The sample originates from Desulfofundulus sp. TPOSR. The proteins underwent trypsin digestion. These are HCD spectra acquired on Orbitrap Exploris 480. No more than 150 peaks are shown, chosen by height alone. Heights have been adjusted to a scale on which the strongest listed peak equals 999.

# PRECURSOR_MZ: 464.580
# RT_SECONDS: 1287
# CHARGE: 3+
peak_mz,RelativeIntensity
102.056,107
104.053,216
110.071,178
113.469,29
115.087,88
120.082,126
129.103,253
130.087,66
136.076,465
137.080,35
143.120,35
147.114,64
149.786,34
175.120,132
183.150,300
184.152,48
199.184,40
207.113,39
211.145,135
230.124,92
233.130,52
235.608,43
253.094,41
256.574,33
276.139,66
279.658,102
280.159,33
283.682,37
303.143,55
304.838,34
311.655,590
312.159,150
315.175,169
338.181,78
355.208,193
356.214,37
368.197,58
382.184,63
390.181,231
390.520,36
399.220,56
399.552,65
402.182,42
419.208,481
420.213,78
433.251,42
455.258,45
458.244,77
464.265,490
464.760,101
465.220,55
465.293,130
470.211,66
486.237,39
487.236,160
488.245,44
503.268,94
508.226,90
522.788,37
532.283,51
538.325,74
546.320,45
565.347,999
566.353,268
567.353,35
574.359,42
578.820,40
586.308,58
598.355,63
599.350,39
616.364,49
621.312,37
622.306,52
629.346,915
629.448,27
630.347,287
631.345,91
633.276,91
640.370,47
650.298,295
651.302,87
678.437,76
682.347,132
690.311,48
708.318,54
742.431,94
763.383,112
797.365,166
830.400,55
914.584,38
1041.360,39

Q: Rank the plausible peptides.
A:
#1 M[Oxidation]KNPYLPLPM[Oxidation]R - 0.99

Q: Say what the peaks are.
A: 565.347 y5-64, 629.346 y5, 419.208 y3, 136.076 immonium Y, 650.298 b5, 630.347 y5 M+1, 566.353 y5-64 M+1, 390.181 b3, 104.053 immonium M, 355.208 y3-64, 315.175 y5^2, 487.236 b4, 175.120 y1, 763.383 b6, 742.431 y6, 631.345 y5 M+2, 633.276 b5-17, 651.302 b5 M+1, 420.213 y3 M+1, 276.139 b2, 470.211 b4-17, 622.306 a5, 235.608 b4-17^2, 402.182 y3-17, 356.214 y3-64 M+1, 567.353 y5-64 M+2, 137.080 immonium Y M+1